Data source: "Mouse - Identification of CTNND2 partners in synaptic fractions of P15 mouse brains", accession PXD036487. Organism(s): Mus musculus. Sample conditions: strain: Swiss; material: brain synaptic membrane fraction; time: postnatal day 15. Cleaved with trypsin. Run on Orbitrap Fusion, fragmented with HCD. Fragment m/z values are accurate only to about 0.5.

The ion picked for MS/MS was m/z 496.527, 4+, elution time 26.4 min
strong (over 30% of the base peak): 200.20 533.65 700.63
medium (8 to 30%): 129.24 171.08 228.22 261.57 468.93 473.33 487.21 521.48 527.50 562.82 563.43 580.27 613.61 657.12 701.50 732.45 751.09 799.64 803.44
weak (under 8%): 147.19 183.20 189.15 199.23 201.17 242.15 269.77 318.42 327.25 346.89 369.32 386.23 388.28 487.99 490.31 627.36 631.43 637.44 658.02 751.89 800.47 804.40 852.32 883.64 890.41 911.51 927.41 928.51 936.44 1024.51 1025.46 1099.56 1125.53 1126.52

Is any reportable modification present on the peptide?
No.

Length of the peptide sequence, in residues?
A total of 19 residues.

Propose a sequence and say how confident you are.
NLGTPTSSTPRPSITPTKK
Match probability: 0.99

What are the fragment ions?
129.24 -> y1-H2O+ or y2-H2O++, 147.19 -> y1+, 200.20 -> a2+, 228.22 -> b2+, 369.32 -> b4-NH3+, 386.23 -> b4+, 473.33 -> y4+, 527.50 -> y15-H2O+++, 533.65 -> y15+++, 562.82 -> y10++, 613.61 -> y11++, 657.12 -> y12++, 700.63 -> y13++, 751.09 -> y14++, 799.64 -> y15++

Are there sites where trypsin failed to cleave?
After K18; 1 in total.

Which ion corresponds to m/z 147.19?
The signal at m/z 147.19 is annotated y1+: the last residue (K), charge 1+.

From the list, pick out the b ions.
b2 and b4.